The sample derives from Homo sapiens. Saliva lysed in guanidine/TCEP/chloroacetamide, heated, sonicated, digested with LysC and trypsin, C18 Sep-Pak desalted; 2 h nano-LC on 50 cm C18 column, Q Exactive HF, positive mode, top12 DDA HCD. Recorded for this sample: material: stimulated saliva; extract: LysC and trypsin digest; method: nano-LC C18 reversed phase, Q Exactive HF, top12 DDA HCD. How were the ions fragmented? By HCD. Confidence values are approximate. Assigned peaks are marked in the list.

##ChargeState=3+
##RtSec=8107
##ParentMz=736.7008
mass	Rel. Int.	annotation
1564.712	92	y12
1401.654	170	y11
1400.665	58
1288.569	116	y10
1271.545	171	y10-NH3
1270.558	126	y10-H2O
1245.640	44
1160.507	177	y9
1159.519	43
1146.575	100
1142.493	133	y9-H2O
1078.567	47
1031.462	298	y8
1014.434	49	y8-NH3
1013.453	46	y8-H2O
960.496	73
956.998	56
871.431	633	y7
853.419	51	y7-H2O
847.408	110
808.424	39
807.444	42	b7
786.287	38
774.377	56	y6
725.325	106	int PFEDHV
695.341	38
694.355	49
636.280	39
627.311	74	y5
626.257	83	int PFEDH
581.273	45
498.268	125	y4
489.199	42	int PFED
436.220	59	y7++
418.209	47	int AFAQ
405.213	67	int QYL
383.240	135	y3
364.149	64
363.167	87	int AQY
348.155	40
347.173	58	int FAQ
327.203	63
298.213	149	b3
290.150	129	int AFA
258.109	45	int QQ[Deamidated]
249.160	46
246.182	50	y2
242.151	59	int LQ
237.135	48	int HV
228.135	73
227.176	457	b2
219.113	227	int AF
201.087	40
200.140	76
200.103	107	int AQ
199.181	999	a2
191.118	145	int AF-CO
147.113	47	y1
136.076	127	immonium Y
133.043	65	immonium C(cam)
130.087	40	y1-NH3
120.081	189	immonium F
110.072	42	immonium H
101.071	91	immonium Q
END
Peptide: LIAFAQYLQQ[Deamidated]C[Carbamidomethyl]PFEDHVK, likely, 75%; or LIAFAQYLQ[Deamidated]QC[Carbamidomethyl]PFEDHVK, long shot, 20%
Localization is not certain.
Species: Homo sapiens | Measured neutral mass: 2207.081 Da